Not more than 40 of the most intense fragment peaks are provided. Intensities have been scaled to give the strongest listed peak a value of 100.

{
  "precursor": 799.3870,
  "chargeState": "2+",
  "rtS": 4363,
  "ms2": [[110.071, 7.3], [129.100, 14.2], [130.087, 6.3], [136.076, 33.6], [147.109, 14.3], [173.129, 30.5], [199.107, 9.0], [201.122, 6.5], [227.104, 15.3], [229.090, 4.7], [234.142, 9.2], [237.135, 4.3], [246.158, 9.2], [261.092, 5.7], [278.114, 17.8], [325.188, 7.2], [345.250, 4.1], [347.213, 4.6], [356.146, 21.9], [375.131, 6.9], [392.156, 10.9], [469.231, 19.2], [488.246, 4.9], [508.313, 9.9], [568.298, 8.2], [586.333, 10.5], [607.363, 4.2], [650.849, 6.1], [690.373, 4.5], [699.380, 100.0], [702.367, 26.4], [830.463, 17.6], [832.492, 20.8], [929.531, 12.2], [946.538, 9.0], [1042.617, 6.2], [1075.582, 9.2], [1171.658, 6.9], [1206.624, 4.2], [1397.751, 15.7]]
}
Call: YNNMENPQVYVVK [99%]
Mass error: -0.7 ppm
Matched intensity: 26%
Cleavages seen: 7 of 12
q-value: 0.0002
Precursor neutral mass: 1596.759 Da
Identified fragments:
130.087	y1-NH3
136.076	Imm-Y
278.114	b2
325.188	internal PQV
345.250	y3
375.131	b3-NH3
392.156	b3
508.313	y4
832.492	y7
946.538	y8
1075.582	y9
1206.624	y10

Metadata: The material is from Gallus gallus. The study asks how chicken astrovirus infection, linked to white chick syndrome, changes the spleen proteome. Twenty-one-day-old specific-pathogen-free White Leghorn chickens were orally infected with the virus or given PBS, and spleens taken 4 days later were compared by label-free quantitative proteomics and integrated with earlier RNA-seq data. Conditions of this sample: strain: specific-pathogen-free White Leghorn; material: spleen; time: 4 days post-infection. Digested with trypsin. Instrument used: Q Exactive.